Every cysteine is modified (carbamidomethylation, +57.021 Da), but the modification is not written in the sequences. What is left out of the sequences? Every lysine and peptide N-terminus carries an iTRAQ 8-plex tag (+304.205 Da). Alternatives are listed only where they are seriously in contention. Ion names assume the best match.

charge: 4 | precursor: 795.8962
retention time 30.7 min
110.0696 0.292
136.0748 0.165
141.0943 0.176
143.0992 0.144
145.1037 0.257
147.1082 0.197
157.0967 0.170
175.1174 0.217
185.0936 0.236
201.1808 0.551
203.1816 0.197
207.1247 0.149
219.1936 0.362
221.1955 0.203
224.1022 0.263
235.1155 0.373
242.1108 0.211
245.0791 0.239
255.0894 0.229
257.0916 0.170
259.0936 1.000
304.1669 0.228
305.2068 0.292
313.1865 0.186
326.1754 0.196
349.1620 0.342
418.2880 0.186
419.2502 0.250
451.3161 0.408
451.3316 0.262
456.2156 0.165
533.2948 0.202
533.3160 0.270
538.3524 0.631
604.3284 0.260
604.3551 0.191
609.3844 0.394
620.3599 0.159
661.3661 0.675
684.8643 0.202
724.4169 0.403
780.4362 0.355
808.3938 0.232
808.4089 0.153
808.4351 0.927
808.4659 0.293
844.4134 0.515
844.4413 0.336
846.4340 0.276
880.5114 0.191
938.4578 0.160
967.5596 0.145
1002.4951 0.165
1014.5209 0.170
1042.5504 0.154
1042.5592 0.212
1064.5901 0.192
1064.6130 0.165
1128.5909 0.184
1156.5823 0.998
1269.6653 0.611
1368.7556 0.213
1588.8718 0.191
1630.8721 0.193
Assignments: 451.3161: y1; 538.3524: y2; 609.3844: y3; 724.4169: y4; 880.5114: y6; 1064.5901: y8; 419.2502: b1; 533.2948: b2; 604.3284: b3; 661.3661: b4; 808.4351: b5; 1042.5504: b7; 1156.5823: b8; 1269.6653: b9; 1368.7556: b10; 684.8643: b10++; 780.4362: a5; 1128.5909: a8; 349.1620: internal PHN; 110.0696: Imm-H
Best match: NNAGFPHNIVFDEDEIPSGVDASK [almost certain, 99%]
Calculated mass: 3179.5985 Da | Bonds covered: 15 of 23 | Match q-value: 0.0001 | Measured neutral mass: 3179.556 Da

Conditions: Sample species: Arachis hypogaea. Experimental condition: run type: fraction series; material: shell; extract: high-pH reversed-phase peptide fraction; itraq channels: mixed treatment conditions. Enzymatic digestion was performed using trypsin. The data come from TripleTOF 5600.